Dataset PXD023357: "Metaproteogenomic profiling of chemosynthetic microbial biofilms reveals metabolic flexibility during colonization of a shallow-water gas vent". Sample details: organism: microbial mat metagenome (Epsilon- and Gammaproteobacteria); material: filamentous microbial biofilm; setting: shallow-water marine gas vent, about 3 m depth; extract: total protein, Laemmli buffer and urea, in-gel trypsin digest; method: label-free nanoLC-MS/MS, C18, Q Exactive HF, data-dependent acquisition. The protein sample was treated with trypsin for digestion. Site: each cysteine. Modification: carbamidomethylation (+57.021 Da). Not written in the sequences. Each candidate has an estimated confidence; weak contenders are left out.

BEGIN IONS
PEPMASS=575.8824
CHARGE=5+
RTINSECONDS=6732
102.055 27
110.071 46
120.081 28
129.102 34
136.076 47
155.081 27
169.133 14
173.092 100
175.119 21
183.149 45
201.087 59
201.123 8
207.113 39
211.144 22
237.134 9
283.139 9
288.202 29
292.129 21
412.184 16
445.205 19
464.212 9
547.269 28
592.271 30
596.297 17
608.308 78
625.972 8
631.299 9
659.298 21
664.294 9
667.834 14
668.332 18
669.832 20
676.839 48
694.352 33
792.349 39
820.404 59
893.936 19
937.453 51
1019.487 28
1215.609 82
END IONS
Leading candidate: AEGENYKPLSFGMVHPVSTHNYELR (secure, 99%)
Calculated mass: 2874.3759 Da; Share of listed intensity explained: 80%; Backbone bonds with an ion: 12 of 24; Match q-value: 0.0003; Measured neutral mass: 2874.376 Da; Order taken from the database: A1-E2, G3-K7, G12-V14, P16-V17, S18-H20, N21-E23
Annotated peaks:
175.119  y_1
288.202  y_2
694.352  y_5
1019.487  y_8
1215.609  y_10
608.308  y_10++
676.839  y_11++
820.404  y_14++
547.269  y_14+++
893.936  y_15++
596.297  y_15+++
937.453  y_16++
201.087  b_2
792.349  b_7
445.205  b_8++
667.834  y_11-H2O++
173.092  a_2
183.149  PL-CO internal
201.123  LS internal
211.144  PL internal
237.134  VH internal
292.129  SFG internal
102.055  immonium E
110.071  immonium H
120.081  immonium F
136.076  immonium Y
668.332  y_11-H2O++ iso1